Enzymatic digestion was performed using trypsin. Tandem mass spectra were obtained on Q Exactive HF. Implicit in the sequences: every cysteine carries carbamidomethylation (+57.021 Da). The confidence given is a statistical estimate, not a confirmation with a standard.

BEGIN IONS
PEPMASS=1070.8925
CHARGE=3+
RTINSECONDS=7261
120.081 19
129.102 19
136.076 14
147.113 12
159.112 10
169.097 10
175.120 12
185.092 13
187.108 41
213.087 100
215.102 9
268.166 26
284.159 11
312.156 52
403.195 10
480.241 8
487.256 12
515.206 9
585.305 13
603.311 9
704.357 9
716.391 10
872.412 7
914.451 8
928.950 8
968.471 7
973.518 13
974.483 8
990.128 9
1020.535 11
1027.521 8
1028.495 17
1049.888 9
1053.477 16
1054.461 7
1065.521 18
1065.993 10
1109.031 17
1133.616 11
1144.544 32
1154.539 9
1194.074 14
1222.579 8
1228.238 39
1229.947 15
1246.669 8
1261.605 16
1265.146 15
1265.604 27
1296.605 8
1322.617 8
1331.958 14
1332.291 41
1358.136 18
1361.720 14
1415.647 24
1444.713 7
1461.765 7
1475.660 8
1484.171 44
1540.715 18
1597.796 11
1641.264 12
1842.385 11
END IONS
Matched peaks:
120.081  Imm-F
129.102  y1-H2O
136.076  Imm-Y
147.113  y1
187.108  a2
215.102  b2
515.206  b5
974.483  b17-NH3^2+
1020.535  y8
1133.616  y9
1361.720  y11
Sequence: DVDNAYM(ox)IKVELQSKVDLLNQEIEFLK [0.90]
Mass error: +0.8 ppm; Share of listed intensity explained: 16%; Observed mass: 3209.656 Da